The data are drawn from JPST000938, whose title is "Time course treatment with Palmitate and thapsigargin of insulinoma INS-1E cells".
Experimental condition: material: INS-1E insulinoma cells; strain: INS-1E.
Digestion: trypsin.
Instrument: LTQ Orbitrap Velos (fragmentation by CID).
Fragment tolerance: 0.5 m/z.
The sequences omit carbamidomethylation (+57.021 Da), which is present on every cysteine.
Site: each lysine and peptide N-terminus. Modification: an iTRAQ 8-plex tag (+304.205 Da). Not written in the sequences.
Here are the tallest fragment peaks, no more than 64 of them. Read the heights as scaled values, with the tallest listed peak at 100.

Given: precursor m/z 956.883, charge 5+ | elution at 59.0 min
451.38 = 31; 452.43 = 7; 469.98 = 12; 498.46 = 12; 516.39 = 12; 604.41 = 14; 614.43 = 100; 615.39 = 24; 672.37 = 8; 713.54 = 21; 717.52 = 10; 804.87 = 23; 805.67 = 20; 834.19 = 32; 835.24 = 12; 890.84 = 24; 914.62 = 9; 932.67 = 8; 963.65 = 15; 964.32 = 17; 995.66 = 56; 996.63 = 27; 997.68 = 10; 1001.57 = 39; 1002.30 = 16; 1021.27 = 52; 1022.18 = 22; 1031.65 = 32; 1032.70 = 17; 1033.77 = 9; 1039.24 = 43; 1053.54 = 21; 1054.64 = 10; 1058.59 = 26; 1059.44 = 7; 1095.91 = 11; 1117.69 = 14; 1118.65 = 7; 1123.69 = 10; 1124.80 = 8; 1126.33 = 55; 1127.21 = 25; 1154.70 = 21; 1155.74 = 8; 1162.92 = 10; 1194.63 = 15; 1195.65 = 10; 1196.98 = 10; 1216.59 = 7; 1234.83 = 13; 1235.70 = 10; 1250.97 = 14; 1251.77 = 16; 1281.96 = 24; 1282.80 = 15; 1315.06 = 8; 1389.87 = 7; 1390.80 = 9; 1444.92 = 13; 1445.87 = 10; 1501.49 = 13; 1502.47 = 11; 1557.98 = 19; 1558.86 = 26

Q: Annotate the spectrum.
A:
451.38 → y(1) +K
614.43 → y(2) +Y
713.54 → y(3) +V
469.98 → y(5)++ +PQ
995.66 → y(6) +G
498.46 → y(6)++
1123.69 → y(7) +Q
834.19 → y(12)++
1058.59 → y(24)+++
1162.92 → y(27)+++ +QNA
1250.97 → y(29)+++ +YT
604.41 → b(3) +IAD
717.52 → b(4) +I
932.67 → b(6) +SQ
1031.65 → b(7) +V
1194.63 → b(8) +Y
1021.27 → b(15)++
1126.33 → b(17)++ +PL
1154.70 → b(18)++ +G
1234.83 → b(19)++ +C
1444.92 → b(22)++ +CM[Oxidation]I
1501.49 → b(23)++ +L
1557.98 → b(24)++ +I
914.62 → b(6)-H2O
452.43 → y(1) iso1
615.39 → y(2) iso1
996.63 → y(6) iso1
1032.70 → b(7) iso1
1124.80 → y(7) iso1
1195.65 → b(8) iso1

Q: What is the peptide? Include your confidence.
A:
1. IADISQVYTQNAEM[Oxidation]RPLGCCM[Oxidation]ILIGIDEEQGPQVYK (0.99)

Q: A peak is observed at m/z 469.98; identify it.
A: That peak, m/z 469.98, is y(5)++: the last 5 residues (PQVYK), charge 2+.

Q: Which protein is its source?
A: Proteasome subunit alpha type-6 (Psma6, P60901, Rattus norvegicus), residues 118 to 153.